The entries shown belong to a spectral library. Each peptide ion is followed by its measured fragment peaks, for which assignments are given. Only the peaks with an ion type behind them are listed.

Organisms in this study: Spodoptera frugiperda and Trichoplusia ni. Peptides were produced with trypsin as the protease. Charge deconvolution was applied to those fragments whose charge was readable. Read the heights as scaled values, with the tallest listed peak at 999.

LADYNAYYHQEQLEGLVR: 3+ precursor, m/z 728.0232
136.076 205 Y immonium
157.134 368 a2
175.119 140 y1
185.129 261 b2
186.088 28 internal NA
251.102 133 internal DY-CO
266.126 35 internal HQ
278.116 43 internal YN
279.096 38 internal DY
300.156 177 b3
301.128 44 internal YH
349.150 100 internal YNA
444.293 267 y4
464.181 170 internal ADYN
573.337 127 y5
767.896 45 y12++
814.482 215 y7
943.522 377 y8
1026.473 63 y17-NH3++
1054.555 118 y9-NH3
1071.581 701 y9
1208.642 999 y10
1371.699 228 y11
1372.712 272 y11 M+1
1534.786 113 y12
1719.845 214 y14
1882.911 307 y15
1997.944 796 y16
2068.983 399 y17
Certainty: 0.99

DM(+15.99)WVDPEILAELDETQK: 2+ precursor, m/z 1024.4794
159.092 144 W immonium
227.102 73 internal PE
263.070 996 b2
340.188 61 internal PEI
342.131 41 internal DPE
376.220 72 y3
385.150 49 b3-CH4SO
401.183 74 internal WVD
449.149 509 b3
505.263 42 y4
548.224 49 b4
653.355 106 internal PEILAE
733.370 65 y6
862.428 147 y7
933.457 193 y8
1046.529 270 y9
1159.630 80 y10
1385.721 999 y12
1500.741 258 y13
Certainty: 0.99

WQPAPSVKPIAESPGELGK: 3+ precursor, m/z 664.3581
129.103 98 y1-H2O
141.103 54 internal PA-CO
147.113 23 y1
159.092 453 W immonium
167.082 20 internal PS-H2O
169.098 70 internal PA
185.092 42 internal PS
204.135 66 y2
215.118 52 y4-NH3++
228.171 32 internal VK
266.150 119 internal PAP
284.125 33 internal PGE
284.161 105 internal PSV
287.151 51 a2
298.119 330 b2-NH3
315.146 250 b2
317.219 82 y3
353.183 35 internal PAPS
412.256 129 internal PSVK
452.252 59 internal PAPSV
580.347 62 internal PAPSVK
600.337 210 y6
687.368 148 y7
745.910 19 y15-H2O++
816.408 97 y8
887.448 148 y9
1000.534 44 y10
1079.574 44 y11-H2O
1097.586 999 y11
1225.681 263 y12
1324.741 31 y13
1411.776 19 y14
1508.835 802 y15
1579.879 131 y16
1658.909 37 y17-H2O
1676.924 888 y17
1786.975 38 y18-H2O
1787.944 158 b17
Certainty: 0.99

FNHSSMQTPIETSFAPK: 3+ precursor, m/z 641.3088
120.081 70 F immonium
147.113 25 y1
169.097 14 internal AP
183.150 207 internal PI-CO
211.144 85 internal PI
226.155 22 y2-H2O
244.166 252 y2
315.203 84 y3
340.188 61 internal PIE
399.179 65 b3
441.238 20 internal TPIE
462.273 46 y4
468.199 15 b4-H2O
486.207 20 b4
506.721 22 b9-H2O++
549.304 26 y5
555.231 78 b5-H2O
556.223 16 b5-NH3
573.247 79 b5
628.282 43 b11-NH3++
650.351 210 y6
686.281 54 b6-H2O
704.284 105 b6
761.387 61 y7-H2O
779.395 469 y7
832.338 170 b7
892.481 247 y8
915.380 171 b8-H2O
989.533 999 y9
1090.574 50 y10
Certainty: 0.99